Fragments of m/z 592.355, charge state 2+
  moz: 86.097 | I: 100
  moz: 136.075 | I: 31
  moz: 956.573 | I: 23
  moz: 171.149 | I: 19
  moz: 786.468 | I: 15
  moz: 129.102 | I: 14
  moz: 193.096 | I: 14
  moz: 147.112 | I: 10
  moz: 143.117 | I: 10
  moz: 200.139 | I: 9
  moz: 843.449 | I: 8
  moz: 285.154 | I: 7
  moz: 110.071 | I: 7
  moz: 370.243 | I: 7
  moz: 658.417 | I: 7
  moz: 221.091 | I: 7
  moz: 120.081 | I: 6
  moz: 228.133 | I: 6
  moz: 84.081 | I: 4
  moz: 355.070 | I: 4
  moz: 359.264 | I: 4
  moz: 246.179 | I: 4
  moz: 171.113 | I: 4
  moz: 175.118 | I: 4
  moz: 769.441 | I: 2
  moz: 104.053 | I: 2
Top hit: GGIGLQDAIIVK
ID confidence: confident, 99%
Other contenders: -
Modifications: none
Monoisotopic mass: 1182.6972 Da
Bond coverage: 7 of 11
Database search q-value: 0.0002
Taxon: Pseudomonas putida
Observed mass: 1182.695 Da
Peak annotations: 147.112 y1 +K | 246.179 y2 +V | 359.264 y3 +I | 658.417 y6 +DAI | 786.468 y7 +Q | 956.573 y9 +GL | 228.133 b3 +GGI | 285.154 b4 +G | 129.102 y1-H2O | 769.441 y7-NH3 | 200.139 a3 | 143.117 int. GI-CO | 171.113 int. GI | 84.081 imm. K-NH3 | 86.097 imm. L/I

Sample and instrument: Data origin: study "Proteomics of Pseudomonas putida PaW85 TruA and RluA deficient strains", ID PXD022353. The biological material was derived from Pseudomonas putida KT2440. Recorded for this sample: strain: PaW85 (KT2440 isogenic); material: whole cells; genotype: truA deletion; medium: M9 glucose + casamino acids; time: mid-log phase. Proteins were proteolysed with trypsin. Recorded on LTQ Orbitrap XL.